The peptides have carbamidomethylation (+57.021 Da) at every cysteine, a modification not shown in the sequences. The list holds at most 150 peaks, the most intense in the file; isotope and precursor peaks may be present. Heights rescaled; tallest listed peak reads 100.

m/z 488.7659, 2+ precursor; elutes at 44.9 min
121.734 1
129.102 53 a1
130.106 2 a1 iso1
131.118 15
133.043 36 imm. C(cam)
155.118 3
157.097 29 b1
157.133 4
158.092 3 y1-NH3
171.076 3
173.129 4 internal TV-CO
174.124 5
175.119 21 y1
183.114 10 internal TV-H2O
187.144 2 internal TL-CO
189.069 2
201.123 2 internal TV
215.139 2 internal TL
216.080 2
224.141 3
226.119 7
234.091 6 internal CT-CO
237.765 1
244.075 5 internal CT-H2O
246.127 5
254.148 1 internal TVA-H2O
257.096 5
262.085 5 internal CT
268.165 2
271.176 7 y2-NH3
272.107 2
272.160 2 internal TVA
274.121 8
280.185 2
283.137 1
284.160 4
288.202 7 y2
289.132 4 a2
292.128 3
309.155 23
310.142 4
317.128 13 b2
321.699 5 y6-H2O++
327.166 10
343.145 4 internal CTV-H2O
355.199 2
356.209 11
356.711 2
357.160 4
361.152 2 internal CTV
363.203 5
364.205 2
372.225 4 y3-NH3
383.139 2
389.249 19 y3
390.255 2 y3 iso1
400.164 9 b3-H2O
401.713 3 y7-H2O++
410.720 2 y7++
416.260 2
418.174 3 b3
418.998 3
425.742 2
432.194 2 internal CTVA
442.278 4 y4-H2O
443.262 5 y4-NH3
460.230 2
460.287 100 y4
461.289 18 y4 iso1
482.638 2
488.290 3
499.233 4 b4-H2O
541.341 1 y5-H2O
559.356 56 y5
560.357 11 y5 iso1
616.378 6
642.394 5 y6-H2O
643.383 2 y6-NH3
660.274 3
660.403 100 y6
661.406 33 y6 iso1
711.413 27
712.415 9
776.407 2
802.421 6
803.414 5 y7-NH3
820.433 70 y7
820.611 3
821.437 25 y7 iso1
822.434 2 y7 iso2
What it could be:
#1 [+43.0058]-LCTVATLR: fairly confident
Mods: carbamylation on the N-terminus
Molecular formula: C40H73N13O13S
Monoisotopic mass: 975.5172 Da
Precursor error: +0.1 ppm
Intensity explained: 77%
Bonds covered: 7 of 7
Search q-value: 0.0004
Source protein: Albumin (ALB, P02768)
Species: Homo sapiens

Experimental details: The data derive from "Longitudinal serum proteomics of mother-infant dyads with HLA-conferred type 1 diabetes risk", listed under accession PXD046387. The sample material stems from Homo sapiens. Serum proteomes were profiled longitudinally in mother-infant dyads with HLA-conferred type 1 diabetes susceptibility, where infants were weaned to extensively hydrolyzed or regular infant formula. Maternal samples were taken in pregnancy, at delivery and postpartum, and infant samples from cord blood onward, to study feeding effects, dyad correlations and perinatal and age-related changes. The sample: material: cord blood serum; clinical group: HLA-conferred type 1 diabetes risk; time: birth. The peptides result from digestion with trypsin. Fragmentation was carried out by HCD, with Q Exactive HF as the instrument.